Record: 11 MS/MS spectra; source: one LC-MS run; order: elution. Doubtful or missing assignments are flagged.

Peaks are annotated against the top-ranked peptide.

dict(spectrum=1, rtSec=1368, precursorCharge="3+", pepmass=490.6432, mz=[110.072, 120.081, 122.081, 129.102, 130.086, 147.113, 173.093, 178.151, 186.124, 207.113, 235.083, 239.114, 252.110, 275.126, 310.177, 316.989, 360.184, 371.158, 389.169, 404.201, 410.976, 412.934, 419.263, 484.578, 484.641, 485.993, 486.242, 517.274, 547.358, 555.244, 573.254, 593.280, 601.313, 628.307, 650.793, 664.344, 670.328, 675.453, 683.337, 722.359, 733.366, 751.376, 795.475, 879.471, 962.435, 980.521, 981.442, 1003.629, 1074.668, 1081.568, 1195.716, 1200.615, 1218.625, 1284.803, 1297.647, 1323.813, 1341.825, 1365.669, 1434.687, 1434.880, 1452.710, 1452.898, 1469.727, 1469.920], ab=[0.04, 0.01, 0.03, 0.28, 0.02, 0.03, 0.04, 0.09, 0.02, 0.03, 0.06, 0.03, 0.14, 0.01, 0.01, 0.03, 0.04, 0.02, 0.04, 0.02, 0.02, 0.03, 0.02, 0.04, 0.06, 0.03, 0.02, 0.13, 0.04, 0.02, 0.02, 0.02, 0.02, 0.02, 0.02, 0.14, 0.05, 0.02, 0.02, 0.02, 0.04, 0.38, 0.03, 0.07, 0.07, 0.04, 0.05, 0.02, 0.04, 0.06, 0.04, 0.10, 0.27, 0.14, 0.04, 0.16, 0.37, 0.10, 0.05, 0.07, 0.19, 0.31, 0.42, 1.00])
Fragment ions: 147.113 y1; 419.263 y4; 547.358 y5; 675.453 y6; 1003.629 y10; 1074.668 y11; 1284.803 y13; 1341.825 y14; 186.124 b2; 795.475 b9; 1195.716 b13; 1323.813 b14; 129.102 y1-H2O; 130.086 y1-NH3; 484.641 precursor-H2O 3+; 1469.920 precursor
Peptide call: KGPLATGGIKKSGKK [high, 99%]
Intensity explained: 39%
Backbone bonds with an ion: 9 of 14
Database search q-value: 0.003

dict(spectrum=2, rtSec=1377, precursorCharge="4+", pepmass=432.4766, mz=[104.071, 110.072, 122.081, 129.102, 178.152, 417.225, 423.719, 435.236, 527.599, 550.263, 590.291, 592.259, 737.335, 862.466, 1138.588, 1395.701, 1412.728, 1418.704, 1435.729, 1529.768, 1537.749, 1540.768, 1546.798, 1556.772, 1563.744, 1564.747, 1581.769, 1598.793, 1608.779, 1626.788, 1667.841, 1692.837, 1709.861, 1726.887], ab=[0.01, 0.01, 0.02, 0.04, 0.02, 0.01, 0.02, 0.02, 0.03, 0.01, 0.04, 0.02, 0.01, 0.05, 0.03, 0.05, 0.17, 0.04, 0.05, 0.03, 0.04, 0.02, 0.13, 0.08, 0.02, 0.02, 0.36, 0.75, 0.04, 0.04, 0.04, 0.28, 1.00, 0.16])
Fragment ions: 435.236 y3; 550.263 y4; 862.466 y6; 1412.728 y10; 1598.793 y12; 417.225 y3-H2O; 1395.701 y10-NH3; 1581.769 y12-NH3; 1726.887 precursor; 110.072 immonium H
Peptide call: KGEHRQERRDRPY [fairly high, 90%]
Intensity explained: 43%
Backbone bonds with an ion: 5 of 12
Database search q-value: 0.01

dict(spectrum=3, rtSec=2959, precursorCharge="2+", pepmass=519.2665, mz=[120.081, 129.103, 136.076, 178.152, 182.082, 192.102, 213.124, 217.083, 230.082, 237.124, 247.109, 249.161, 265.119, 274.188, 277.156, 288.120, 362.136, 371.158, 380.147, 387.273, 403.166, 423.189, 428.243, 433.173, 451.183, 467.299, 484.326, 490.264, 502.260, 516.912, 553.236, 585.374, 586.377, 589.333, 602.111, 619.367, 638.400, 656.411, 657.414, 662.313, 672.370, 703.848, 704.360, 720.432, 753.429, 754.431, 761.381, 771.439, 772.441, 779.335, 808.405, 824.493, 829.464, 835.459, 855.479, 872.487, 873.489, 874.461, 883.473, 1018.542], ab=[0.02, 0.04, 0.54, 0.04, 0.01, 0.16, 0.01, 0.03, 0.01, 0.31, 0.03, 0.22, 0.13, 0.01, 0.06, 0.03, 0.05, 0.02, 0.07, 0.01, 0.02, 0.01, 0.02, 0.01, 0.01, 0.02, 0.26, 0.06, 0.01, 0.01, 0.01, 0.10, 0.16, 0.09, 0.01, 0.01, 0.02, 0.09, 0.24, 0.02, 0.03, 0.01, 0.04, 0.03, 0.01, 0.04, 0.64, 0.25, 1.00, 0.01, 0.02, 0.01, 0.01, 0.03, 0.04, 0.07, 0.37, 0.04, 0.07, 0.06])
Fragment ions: 274.188 y2; 490.264 y4; 589.333 y5; 704.360 y6; 761.381 y7; 874.461 y8; 277.156 b2; 237.124 y4-NH3 2+; 249.161 a2; 136.076 immonium Y
Peptide call: YLGDVSERV [high, 98%]
Intensity explained: 35%
Backbone bonds with an ion: 6 of 8
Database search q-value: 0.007
Likely also present: YTDATPLRV, 2+, precursor 518.28. Ions: 265.119 b2; 380.147 b3; 387.273 y3; 451.183 b4; 484.326 y4; 585.374 y5; 656.411 y6; 771.439 y7; 872.487 y8

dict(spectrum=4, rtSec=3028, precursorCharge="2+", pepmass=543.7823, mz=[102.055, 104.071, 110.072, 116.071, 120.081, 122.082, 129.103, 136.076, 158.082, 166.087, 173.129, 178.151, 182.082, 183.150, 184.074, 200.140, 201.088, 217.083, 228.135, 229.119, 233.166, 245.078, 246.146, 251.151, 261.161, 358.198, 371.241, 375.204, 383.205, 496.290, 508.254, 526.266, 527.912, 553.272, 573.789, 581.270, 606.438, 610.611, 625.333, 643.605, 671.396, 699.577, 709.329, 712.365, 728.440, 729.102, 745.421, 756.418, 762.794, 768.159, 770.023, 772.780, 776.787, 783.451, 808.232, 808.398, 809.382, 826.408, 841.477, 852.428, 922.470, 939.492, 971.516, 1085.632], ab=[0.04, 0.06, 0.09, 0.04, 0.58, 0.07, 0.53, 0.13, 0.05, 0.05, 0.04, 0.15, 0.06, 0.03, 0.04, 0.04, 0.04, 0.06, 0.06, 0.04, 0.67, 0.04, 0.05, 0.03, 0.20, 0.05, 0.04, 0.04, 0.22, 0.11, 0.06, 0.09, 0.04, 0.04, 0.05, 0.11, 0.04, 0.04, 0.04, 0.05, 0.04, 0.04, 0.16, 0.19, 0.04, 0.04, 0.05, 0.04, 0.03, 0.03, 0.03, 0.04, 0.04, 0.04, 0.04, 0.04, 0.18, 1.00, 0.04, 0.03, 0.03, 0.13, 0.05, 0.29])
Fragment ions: 246.146 y2; 383.205 y3; 496.290 y4; 625.333 y5; 712.365 y6; 826.408 y7; 939.492 y8; 261.161 b2; 375.204 b3; 228.135 y2-H2O; 229.119 y2-NH3; 808.398 y7-H2O; 809.382 y7-NH3; 922.470 y8-NH3; 233.166 a2; 217.083 int(SE); 251.151 int(IH); 508.254 int(EIHQ); 102.055 immonium E; 110.072 immonium H; 120.081 immonium F
Peptide call: FLNSEIHQV [high, 99%]
Intensity explained: 57%
Backbone bonds with an ion: 7 of 8
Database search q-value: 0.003

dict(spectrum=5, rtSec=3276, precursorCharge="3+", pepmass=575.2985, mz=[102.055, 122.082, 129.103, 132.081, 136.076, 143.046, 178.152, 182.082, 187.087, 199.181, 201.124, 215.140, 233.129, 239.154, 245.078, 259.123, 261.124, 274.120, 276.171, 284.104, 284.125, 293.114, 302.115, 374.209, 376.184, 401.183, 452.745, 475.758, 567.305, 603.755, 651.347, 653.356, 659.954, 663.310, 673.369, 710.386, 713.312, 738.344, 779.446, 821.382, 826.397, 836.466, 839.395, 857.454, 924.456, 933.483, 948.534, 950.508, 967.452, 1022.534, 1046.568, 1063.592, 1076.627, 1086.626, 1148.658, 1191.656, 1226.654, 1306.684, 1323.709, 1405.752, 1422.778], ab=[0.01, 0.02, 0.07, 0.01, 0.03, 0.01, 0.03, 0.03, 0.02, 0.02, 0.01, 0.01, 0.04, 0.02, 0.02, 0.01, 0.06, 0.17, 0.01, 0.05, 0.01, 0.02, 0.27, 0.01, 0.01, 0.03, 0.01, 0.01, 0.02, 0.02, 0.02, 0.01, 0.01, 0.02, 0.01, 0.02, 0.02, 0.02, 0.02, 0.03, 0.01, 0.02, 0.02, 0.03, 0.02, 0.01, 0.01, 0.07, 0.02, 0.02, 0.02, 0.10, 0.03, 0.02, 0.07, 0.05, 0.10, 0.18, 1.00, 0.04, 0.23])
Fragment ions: 376.184 y3; 651.347 y5; 779.446 y6; 836.466 y7; 950.508 y8; 475.758 y8 2+; 1063.592 y9; 1226.654 y10; 1323.709 y11; 1422.778 y12; 302.115 b2; 401.183 b3; 933.483 y8-NH3; 1046.568 y9-NH3; 1306.684 y11-NH3; 653.356 y11-H2O 2+; 1405.752 y12-NH3; 284.104 b2-H2O; 274.120 a2; 233.129 int(PY-CO); 261.124 int(PY); 276.171 int(KF); 374.209 int(PYI); 673.369 int(PYINGK); 136.076 immonium Y
Peptide call: DWVPYINGKFKKDN [high, 99%]
Intensity explained: 76%
Backbone bonds with an ion: 9 of 13
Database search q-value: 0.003

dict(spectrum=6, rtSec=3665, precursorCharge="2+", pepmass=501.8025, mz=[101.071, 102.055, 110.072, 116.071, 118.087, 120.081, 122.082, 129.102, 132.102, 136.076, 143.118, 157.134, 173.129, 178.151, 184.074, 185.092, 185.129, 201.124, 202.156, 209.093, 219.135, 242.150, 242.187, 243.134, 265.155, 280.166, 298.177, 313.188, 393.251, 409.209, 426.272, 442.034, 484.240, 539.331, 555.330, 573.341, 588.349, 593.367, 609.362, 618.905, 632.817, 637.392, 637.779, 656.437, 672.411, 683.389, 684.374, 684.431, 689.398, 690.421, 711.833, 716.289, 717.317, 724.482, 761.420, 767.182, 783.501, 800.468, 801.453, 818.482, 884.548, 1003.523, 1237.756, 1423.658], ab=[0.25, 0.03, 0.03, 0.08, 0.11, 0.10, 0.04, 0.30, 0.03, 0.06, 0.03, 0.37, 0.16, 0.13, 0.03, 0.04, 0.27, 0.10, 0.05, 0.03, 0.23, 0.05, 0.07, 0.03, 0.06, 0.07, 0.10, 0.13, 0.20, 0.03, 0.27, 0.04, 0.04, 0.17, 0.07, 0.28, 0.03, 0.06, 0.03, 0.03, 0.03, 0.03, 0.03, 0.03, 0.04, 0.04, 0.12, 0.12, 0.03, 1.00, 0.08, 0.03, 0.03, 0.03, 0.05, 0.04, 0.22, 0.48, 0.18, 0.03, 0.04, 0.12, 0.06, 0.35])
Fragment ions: 118.087 y1; 265.155 y2; 393.251 y3; 593.367 y5; 690.421 y6; 818.482 y7; 185.129 b2; 313.188 b3; 672.411 y6-H2O; 800.468 y7-H2O; 801.453 y7-NH3; 157.134 a2; 173.129 int(SI-CO); 185.092 int(PS); 201.124 int(SI); 242.150 int(LQ); 242.187 int(IK); 280.166 int(PSI-H2O); 298.177 int(PSI); 426.272 int(PSIK); 573.341 int(PSIKF); 101.071 immonium Q; 120.081 immonium F
Peptide call: ALQPSIKFV [fairly high, 95%]
Intensity explained: 59%
Backbone bonds with an ion: 6 of 8
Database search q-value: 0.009

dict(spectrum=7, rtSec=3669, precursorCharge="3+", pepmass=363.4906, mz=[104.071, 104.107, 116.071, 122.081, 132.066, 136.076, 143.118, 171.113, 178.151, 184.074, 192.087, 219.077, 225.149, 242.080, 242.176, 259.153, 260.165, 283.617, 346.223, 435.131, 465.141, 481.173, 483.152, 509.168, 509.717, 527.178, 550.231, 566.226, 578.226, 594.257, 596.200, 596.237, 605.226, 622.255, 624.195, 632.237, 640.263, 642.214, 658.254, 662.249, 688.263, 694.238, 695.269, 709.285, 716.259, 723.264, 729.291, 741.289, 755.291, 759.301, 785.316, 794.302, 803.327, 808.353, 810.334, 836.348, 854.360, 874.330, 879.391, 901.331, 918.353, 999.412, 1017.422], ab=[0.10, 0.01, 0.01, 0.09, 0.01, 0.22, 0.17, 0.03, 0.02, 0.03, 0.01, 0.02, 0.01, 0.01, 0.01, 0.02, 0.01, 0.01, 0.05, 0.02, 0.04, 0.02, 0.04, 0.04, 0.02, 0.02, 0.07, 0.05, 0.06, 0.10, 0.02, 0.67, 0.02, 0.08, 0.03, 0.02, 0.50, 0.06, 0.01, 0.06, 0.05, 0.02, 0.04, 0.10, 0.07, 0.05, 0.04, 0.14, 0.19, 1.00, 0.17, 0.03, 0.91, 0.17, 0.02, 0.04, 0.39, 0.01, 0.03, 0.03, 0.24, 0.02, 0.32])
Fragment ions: nothing assigned
Peptide call: unidentified

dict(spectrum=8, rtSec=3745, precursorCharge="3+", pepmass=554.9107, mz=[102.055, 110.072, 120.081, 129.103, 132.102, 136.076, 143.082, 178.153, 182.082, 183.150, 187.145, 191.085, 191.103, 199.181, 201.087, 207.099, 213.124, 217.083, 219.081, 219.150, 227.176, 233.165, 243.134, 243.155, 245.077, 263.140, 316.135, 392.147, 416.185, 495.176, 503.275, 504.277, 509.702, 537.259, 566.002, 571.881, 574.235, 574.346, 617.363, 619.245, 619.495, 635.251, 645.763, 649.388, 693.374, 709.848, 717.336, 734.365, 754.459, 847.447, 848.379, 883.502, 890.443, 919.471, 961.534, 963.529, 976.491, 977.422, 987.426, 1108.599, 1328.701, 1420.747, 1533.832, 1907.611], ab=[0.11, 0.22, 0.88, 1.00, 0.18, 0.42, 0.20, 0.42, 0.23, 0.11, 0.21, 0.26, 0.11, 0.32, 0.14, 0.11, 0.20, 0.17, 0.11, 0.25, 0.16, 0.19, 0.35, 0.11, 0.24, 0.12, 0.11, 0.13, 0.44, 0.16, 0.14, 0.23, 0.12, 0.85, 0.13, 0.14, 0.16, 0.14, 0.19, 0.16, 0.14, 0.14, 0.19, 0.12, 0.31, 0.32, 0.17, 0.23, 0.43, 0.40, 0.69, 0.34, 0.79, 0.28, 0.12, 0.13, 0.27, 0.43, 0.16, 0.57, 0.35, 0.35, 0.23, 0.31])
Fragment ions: nothing assigned
Peptide call: unknown

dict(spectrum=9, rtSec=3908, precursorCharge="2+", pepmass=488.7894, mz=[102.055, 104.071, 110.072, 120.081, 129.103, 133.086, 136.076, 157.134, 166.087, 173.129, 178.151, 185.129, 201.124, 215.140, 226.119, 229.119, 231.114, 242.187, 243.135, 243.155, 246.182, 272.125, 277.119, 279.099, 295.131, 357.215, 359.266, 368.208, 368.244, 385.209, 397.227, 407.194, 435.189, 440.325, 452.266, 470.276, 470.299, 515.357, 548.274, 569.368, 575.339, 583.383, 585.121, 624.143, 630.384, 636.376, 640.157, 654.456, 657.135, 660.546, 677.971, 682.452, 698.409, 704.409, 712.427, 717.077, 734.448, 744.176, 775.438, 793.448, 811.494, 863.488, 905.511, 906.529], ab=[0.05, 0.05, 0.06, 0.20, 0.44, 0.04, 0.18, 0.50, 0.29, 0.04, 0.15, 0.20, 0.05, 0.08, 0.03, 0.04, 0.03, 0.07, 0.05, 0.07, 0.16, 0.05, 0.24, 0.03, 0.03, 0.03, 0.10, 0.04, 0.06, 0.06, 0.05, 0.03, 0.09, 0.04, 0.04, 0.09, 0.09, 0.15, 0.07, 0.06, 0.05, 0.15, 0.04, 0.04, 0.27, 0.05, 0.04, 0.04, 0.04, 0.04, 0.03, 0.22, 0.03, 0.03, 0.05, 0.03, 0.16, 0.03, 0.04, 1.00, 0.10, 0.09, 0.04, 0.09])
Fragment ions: 166.087 y1; 295.131 y2; 734.448 y6; 863.488 y7; 243.135 b2; 470.299 b4; 583.383 b5; 682.452 b6; 811.494 b7; 277.119 y2-H2O; 215.140 a2; 654.456 a6; 357.215 int(EKV); 440.325 int(KVLV); 102.055 immonium E; 120.081 immonium F
Peptide call: LEKVLVEF [fairly high, 95%]
Intensity explained: 27%
Backbone bonds with an ion: 6 of 7
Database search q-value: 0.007

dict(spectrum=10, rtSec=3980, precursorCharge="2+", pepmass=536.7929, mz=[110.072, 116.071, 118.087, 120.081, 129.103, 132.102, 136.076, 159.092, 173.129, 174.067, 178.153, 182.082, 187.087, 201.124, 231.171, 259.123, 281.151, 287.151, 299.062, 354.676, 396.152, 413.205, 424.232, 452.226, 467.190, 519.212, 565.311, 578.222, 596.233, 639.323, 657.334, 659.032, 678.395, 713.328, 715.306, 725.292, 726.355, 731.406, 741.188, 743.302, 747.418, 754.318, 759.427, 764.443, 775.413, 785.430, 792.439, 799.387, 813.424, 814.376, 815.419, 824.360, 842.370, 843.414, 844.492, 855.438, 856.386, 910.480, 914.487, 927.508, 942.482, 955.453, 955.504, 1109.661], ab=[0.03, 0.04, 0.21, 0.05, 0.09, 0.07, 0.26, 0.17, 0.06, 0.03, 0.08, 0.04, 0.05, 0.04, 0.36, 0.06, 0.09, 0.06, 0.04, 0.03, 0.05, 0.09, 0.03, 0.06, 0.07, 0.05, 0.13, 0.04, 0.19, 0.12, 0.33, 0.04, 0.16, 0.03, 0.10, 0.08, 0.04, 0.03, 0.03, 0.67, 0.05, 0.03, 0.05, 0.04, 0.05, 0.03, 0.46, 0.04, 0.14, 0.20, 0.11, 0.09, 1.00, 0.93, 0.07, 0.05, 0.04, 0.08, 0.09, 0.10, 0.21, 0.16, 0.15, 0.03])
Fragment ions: 118.087 y1; 281.151 y2; 201.124 b2; 452.226 b4; 565.311 b5; 678.395 b6; 792.439 b7; 955.504 b8; 855.438 y7-NH3; 775.413 b7-NH3; 173.129 a2; 424.232 a4; 764.443 a7; 927.508 a8; 110.072 immonium H; 136.076 immonium Y
Peptide call: SLNHLLNYV [fairly high, 95%]
Intensity explained: 23%
Backbone bonds with an ion: 6 of 8
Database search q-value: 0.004
Likely also present: EEHAEFVLV, 2+, precursor 536.77. Ions: 231.171 y2; 396.152 b3; 467.190 b4; 596.233 b5; 743.302 b6; 842.370 b7; 955.453 b8

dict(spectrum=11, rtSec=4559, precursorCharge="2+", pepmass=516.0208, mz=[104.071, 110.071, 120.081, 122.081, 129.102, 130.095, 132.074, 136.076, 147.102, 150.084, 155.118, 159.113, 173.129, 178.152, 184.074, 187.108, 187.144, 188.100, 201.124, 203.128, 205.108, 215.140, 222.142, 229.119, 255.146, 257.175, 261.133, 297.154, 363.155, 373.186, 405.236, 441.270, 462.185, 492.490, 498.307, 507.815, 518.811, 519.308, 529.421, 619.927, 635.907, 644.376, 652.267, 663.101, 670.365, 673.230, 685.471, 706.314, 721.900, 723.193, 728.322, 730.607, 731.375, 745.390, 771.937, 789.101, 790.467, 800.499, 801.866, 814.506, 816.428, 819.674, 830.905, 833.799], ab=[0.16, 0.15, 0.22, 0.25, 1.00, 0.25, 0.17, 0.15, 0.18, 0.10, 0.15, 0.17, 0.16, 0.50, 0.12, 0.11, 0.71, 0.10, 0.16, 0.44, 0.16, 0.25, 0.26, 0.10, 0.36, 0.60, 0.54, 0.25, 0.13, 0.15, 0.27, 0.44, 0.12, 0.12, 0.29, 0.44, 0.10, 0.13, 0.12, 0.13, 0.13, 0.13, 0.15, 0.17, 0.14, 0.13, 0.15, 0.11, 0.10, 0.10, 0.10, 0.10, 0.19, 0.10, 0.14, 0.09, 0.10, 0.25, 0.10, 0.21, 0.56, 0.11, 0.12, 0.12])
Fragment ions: nothing assigned
Peptide call: none found

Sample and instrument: organism=Homo sapiens. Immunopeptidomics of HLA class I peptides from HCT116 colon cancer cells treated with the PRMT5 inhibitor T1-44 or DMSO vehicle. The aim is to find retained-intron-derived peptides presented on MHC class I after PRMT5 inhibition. Experimental condition: strain: HCT116; material: colon cancer cells. No digest: the peptides were measured without adding a protease. The instrument in this experiment was Orbitrap Fusion Lumos.